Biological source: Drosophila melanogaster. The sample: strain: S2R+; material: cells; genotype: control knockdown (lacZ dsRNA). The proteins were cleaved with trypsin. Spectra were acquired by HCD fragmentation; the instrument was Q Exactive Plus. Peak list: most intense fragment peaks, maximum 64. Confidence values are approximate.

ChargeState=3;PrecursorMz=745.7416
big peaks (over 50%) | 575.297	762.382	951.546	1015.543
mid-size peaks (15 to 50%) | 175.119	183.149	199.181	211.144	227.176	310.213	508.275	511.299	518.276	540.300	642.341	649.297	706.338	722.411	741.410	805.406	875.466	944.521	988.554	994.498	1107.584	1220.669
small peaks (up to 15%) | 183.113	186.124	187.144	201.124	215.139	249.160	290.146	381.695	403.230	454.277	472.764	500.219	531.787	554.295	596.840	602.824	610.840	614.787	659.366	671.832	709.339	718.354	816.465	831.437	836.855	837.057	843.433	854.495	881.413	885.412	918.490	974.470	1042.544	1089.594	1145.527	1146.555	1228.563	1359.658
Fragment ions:
175.119 → y1
183.149 → internal LP-CO
186.124 → internal GK
199.181 → a2
211.144 → internal LP
227.176 → b2
310.213 → internal PLV
454.277 → y4-CH4SO
472.764 → b8^2
508.275 → y9^2
511.299 → y5-CH4SO
518.276 → y4
554.295 → b9^2
575.297 → y5
610.840 → b10^2
642.341 → y6-CH4SO
659.366 → b11^2
706.338 → y6
741.410 → y7-CH4SO
805.406 → y7
816.465 → b7
854.495 → y8-CH4SO
918.490 → y8
944.521 → b8
951.546 → y9-CH4SO
1015.543 → y9
1107.584 → b9
1220.669 → b10
Peptide call: ILGKQFEQYLPLVMGPVM(ox)R (99%)
Formula: C103H167N25O26S2
Explained intensity: 63%
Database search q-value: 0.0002
Observed mass: 2234.203 Da
Order not fixed by the main ion series: G3-E7, P16-M18